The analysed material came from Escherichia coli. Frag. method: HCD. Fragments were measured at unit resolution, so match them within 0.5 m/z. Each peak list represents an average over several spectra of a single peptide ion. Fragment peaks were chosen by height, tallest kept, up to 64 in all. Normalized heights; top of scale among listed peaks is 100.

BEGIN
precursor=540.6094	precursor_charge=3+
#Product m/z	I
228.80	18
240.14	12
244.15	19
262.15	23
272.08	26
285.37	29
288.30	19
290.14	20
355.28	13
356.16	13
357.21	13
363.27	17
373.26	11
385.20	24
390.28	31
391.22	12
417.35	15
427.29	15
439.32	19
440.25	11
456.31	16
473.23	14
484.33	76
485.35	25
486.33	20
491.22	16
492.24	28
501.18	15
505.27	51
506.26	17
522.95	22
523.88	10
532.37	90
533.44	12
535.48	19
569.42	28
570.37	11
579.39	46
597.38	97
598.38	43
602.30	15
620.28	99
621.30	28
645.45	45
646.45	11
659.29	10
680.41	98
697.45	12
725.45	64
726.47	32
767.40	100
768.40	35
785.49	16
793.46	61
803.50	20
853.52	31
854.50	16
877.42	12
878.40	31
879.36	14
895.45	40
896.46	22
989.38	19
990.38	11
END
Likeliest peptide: VREVLQQFDDQSR
Est. probability: 99%
Other contenders: none
Explained intensity: 54%
Protein: Na(+)/H(+) antiporter NhaB (nhaB, P0AFA7)
Labelled peaks:
y2-H2O 244.15
y2 262.15
b6^2 363.27
b3 385.20
y3 390.28
y3+i 391.22
b7^2 427.29
a4 456.31
b4 484.33
b4+i 485.35
y4 505.27
y4+i 506.26
b5-H2O 579.39
b5 597.38
b5+i 598.38
y5-H2O 602.30
y5 620.28
y5+i 621.30
b6 725.45
b6+i 726.47
y6 767.40
y6+i 768.40
b7 853.52
b7+i 854.50
y7 895.45
y7+i 896.46